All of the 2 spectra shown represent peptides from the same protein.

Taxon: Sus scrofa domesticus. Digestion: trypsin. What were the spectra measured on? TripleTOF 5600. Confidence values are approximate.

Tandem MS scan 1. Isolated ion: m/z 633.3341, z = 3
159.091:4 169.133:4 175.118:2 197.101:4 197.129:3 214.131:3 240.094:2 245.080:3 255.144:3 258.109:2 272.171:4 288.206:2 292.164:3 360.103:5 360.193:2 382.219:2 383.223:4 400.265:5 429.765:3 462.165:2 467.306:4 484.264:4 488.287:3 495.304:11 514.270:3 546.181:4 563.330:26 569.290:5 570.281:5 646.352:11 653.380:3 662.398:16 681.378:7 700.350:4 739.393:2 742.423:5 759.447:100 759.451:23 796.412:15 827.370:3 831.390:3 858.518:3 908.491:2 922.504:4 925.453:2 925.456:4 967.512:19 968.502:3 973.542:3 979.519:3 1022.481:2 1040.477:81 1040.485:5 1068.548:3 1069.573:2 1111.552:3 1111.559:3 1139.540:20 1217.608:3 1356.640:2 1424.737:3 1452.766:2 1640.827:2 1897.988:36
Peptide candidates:
1) GRPALWDEDVPVYKPR, secure
Explained peaks:
159.091 4 Imm-W
169.133 4 VP-CO internal
175.118 2 y(1)
197.101 4 b(2)-NH3
197.129 3 VP internal
214.131 3 b(2)
240.094 2 ?
245.080 3 ?
255.144 3 y(2)-NH3
258.109 2 ?
272.171 4 y(2)
288.206 2 ?
292.164 3 YK internal
360.103 5 DED internal
360.193 2 PVY internal
382.219 2 b(4)
383.223 4 ?
400.265 5 y(3)
429.765 3 y(7)^2
462.165 2 ?
467.306 4 a(5)
484.264 4 ?
488.287 3 PVYK internal
495.304 11 b(5)
514.270 3 ?
546.181 4 WDED internal
563.330 26 y(4)
569.290 5 ?
570.281 5 b(10)^2
646.352 11 ?
653.380 3 ?
662.398 16 y(5)
681.378 7 b(6)
700.350 4 ?
739.393 2 ?
742.423 5 y(6)-NH3
759.447 100 ?
759.451 23 y(6)
796.412 15 b(7)
827.370 3 ?
831.390 3 ?
858.518 3 y(7)
908.491 2 ?
922.504 4 ?
925.453 2 b(8)
925.456 4 ?
967.512 19 ?
968.502 3 ?
973.542 3 y(8)
979.519 3 ?
1022.481 2 b(9)-H2O
1040.477 81 b(9)
1040.485 5 ?
1068.548 3 ?
1069.573 2 ?
1111.552 3 a(10)
1111.559 3 ?
1139.540 20 b(10)
1217.608 3 y(10)
1356.640 2 ?
1424.737 3 ?
1452.766 2 ?
1640.827 2 ?
1897.988 36 precursor

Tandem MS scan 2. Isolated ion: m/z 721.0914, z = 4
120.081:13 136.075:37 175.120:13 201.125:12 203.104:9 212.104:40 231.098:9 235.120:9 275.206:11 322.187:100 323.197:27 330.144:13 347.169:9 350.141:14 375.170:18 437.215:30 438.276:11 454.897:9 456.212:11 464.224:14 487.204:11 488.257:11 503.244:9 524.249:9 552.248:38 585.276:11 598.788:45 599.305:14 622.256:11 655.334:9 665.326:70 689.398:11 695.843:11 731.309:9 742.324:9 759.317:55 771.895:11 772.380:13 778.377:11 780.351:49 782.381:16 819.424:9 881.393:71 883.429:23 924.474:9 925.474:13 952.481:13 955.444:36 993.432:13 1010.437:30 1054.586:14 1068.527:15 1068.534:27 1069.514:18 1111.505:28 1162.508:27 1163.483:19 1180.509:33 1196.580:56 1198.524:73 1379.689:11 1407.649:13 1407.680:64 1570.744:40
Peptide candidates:
1) SANPHDHPVIQPNYLSTETDIDDFR, secure
Explained peaks:
120.081 13 Imm-F
136.075 37 Imm-Y
175.120 13 y(1)
201.125 12 LS internal
203.104 9 TE-CO internal
212.104 40 NP internal
231.098 9 TE internal
235.120 9 PH internal
275.206 11 ?
322.187 100 y(2)
323.197 27 ?
330.144 13 ?
347.169 9 ?
350.141 14 ?
375.170 18 ?
437.215 30 y(3)
438.276 11 ?
454.897 9 ?
456.212 11 ?
464.224 14 ?
487.204 11 PHDH internal
488.257 11 ?
503.244 9 ?
524.249 9 b(14)^3
552.248 38 y(4)
585.276 11 ?
598.788 45 b(11)^2
599.305 14 ?
622.256 11 b(6)
655.334 9 ?
665.326 70 y(5)
689.398 11 ?
695.843 11 ?
731.309 9 ?
742.324 9 ?
759.317 55 b(7)
771.895 11 ?
772.380 13 ?
778.377 11 ?
780.351 49 y(6)
782.381 16 ?
819.424 9 ?
881.393 71 y(7)
883.429 23 ?
924.474 9 ?
925.474 13 ?
952.481 13 ?
955.444 36 b(9)
993.432 13 y(8)-NH3
1010.437 30 y(8)
1054.586 14 ?
1068.527 15 b(10)
1068.534 27 ?
1069.514 18 ?
1111.505 28 y(9)
1162.508 27 ?
1163.483 19 ?
1180.509 33 y(10)-H2O
1196.580 56 b(11)
1198.524 73 y(10)
1379.689 11 a(13)
1407.649 13 ?
1407.680 64 b(13)
1570.744 40 b(14)

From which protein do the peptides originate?
Choline dehydrogenase (CHDH, A0A0B8RT34).

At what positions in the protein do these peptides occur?
SANPHDHPVIQPNYLSTETDIDDFR (439-463), GRPALWDEDVPVYKPR (573-588).

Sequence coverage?
They cover 7% of the protein, 41 of its 594 residues.